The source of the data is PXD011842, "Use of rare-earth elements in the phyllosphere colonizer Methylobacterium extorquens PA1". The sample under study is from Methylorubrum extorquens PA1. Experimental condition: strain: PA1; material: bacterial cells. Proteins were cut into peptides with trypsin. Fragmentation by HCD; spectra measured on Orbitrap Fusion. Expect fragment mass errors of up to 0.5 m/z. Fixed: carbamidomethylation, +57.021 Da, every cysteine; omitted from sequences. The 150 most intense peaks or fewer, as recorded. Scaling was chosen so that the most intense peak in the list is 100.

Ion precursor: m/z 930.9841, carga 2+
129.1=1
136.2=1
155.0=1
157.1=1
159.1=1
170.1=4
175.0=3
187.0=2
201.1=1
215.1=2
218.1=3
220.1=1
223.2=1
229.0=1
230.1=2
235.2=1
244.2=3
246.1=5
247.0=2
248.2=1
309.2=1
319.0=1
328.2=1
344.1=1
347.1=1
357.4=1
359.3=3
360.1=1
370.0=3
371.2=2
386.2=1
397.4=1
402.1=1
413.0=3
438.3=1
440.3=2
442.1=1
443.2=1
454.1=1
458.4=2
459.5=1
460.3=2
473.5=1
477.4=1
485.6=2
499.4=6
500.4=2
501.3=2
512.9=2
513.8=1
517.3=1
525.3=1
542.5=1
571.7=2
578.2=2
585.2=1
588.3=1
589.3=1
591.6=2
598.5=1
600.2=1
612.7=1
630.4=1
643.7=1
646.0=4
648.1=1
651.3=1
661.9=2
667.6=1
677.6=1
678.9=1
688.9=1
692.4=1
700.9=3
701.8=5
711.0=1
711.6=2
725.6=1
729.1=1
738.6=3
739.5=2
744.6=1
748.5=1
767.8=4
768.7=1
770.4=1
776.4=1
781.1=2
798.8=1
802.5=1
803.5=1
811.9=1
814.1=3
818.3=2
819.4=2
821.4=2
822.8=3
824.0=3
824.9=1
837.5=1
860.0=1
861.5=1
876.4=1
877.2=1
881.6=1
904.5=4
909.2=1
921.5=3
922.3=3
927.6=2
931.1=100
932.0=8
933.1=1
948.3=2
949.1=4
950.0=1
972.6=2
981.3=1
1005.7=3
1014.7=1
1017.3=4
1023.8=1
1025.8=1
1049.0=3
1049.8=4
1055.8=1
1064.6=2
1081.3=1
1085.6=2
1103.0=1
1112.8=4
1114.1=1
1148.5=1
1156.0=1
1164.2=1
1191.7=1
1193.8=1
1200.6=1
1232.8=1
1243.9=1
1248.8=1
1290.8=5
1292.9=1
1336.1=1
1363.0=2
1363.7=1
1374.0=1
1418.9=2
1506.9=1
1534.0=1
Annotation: y(1) +R at 175.0, y(3) +QV at 402.1, y(4) +P at 499.4, y(7) +EWL at 927.6, y(8) +H at 1064.6, y(9) +E at 1193.8, y(10) +P at 1290.8, y(10)++ at 646.0, y(11) +Q at 1418.9, y(13)++ +LD at 824.0, b(2) +TL at 215.1, b(3) +L at 328.2, b(4) +D at 443.2, b(6)-NH3 at 651.3, precursor-H2O++ at 922.3, imm W at 159.1, y(4) 13C at 500.4
ID: TLLDQPEHEWLPQVR (very strong)
Molecular formula: C84H129N23O25
Explained intensity: 11%
Backbone bonds with an ion: 10 of 14
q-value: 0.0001
Protein match: Arginine--tRNA ligase (argS, A9W7L3)
Protein positions: 219-233
Taxon: Methylorubrum extorquens
Observed mass: 1859.954 Da